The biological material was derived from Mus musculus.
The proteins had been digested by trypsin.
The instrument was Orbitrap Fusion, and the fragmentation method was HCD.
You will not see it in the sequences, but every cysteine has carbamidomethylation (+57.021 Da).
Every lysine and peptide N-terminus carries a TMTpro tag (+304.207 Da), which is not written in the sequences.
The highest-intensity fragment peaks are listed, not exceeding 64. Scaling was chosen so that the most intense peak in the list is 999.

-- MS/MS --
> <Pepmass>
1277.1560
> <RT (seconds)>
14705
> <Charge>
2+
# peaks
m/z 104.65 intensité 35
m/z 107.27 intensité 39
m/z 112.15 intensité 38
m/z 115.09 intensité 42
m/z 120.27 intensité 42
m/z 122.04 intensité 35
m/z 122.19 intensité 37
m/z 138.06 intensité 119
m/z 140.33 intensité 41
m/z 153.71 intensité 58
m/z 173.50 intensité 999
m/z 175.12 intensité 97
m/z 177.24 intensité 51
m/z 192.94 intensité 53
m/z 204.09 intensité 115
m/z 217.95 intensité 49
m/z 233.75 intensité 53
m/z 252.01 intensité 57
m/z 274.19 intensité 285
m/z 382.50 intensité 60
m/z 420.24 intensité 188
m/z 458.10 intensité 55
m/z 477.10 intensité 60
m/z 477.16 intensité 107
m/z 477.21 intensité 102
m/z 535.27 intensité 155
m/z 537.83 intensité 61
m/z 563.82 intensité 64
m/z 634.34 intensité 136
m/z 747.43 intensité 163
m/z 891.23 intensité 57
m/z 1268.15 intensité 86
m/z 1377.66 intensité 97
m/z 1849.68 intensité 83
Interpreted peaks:
* 175.12 = y1 +R
* 274.19 = y2 +V
* 1377.66 = y13
* 420.24 = b1 +N[Deamidated]
* 535.27 = b2 +D
* 634.34 = b3 +V
* 747.43 = b4 +I
* 1268.15 = parent-H2O++
Assignment: N[Deamidated]DVITVQTPAFAESVTEGDVR - high, 90%
Modifications: deamidation on N1
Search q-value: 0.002
Taxon: Mus musculus
Precursor neutral mass: 2552.297 Da